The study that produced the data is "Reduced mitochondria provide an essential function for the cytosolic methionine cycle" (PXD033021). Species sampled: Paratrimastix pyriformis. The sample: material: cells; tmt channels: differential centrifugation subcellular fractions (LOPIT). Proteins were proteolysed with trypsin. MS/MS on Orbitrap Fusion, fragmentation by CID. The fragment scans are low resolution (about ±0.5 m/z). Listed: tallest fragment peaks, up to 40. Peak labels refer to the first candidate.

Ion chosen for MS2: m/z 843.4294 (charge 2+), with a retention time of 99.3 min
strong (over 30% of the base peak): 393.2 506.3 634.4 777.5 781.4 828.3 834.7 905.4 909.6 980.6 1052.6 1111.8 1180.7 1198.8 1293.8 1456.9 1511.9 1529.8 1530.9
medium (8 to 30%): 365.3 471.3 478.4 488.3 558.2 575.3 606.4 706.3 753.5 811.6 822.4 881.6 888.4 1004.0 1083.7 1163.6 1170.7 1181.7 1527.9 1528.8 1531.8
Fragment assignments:
- 488.3: y4
- 575.3: y5
- 706.3: y6
- 777.5: y7
- 905.4: y8
- 1052.6: y9
- 1180.7: y10
- 1293.8: y11
- 393.2: b1
- 506.3: b2
- 634.4: b3
- 781.4: b4
- 909.6: b5
- 980.6: b6
- 471.3: y4-NH3
- 888.4: y8-NH3
- 1163.6: y10-NH3
- 365.3: a1
- 478.4: a2
- 606.4: a3
- 753.5: a4
- 881.6: a5
- 1083.7: a7
- 1170.7: a8
- 834.7: precursor-H2O^2+
- 1181.7: y10 13C
Match: [+229.1629]-YLQFQAMSPSER [0.99]
Chemical formula: C72[13C]4H117N18[15N]O22S
Calculated monoisotopic mass: 1684.8446 Da
Matched intensity: 68%
Bonds covered: 8 of 11
Protein match: Alpha-1,4 glucan phosphorylase (PAPYR_3115, A0ABQ8UUU0)
Protein positions: 642-653
Taxon: Paratrimastix pyriformis